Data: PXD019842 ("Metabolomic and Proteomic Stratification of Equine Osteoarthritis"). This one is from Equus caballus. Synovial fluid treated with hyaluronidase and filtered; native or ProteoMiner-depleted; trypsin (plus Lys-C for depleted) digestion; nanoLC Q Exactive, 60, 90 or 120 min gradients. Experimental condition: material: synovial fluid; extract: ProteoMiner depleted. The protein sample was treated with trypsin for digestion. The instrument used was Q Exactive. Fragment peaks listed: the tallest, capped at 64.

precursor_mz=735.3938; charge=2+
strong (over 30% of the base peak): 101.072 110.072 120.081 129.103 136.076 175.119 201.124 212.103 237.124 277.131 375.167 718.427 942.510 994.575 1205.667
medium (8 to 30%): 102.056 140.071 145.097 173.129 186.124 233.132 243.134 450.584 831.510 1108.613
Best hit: TYPNYLPLYVAR (99%)
Mods: none
Precursor error: +1.1 ppm
Explained intensity: 44%
Bond coverage: 6 of 11
Protein: Tripeptidyl-peptidase 2 (TPP2, A0A3Q2KK21)
Residues: 1016-1027
Protein's organism: Equus caballus
Peptide ends: one end was not made by the enzyme
Order not shown by the fragments: T1-Y2, P7-A11
Labelled peaks: 136.08: Y immonium, 175.12: y1, 237.12: a2, 375.17: int YPN, 718.43: y6, 831.51: y7, 994.58: y8, 1108.61: y9, 1205.67: y10